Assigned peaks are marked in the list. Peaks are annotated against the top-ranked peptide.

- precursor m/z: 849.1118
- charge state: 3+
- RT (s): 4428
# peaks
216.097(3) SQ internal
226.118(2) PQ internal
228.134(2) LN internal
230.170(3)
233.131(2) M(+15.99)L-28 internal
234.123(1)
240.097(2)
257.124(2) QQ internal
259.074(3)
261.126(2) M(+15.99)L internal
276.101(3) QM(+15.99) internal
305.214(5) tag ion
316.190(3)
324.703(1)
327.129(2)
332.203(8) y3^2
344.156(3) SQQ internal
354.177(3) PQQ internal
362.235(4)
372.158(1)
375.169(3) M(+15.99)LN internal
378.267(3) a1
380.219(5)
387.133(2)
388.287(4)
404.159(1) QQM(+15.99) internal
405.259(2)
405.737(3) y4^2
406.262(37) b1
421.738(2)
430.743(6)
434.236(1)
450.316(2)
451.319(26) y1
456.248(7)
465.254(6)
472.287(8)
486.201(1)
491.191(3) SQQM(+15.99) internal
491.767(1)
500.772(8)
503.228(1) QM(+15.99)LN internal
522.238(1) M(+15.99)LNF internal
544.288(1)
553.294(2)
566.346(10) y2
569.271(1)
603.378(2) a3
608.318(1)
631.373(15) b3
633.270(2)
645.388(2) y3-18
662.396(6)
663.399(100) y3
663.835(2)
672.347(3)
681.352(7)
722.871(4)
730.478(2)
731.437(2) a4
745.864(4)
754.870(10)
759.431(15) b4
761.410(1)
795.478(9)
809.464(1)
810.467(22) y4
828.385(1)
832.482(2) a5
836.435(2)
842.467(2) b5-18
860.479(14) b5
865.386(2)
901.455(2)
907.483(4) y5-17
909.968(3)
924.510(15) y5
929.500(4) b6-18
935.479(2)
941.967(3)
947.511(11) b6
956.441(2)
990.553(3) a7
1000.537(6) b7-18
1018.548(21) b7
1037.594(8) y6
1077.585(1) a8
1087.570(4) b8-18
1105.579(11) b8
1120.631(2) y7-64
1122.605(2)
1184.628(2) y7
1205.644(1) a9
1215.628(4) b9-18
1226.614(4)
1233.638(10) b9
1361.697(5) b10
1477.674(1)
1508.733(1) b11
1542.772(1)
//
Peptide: (+304.21)-TPQQTSASQQM(+15.99)LNFPDK(+304.21) (near certain, 99%)
Modifications: a TMTpro tag on the N-terminus, oxidation on M11 and a TMTpro tag on K17
Molecular formula: C97[13C]14H179N25[15N]4O36S
Intensity explained: 72%
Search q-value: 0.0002
Protein: SWI/SNF complex subunit SMARCC2 (SMARCC2, Q8TAQ2)
Protein's organism: Homo sapiens
Stretches of unproven order: P2-Q3

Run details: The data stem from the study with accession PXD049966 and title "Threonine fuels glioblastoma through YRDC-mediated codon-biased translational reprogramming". The biological material was derived from Homo sapiens. The protein sample was treated with trypsin for digestion. Setup: Orbitrap Fusion Lumos, HCD.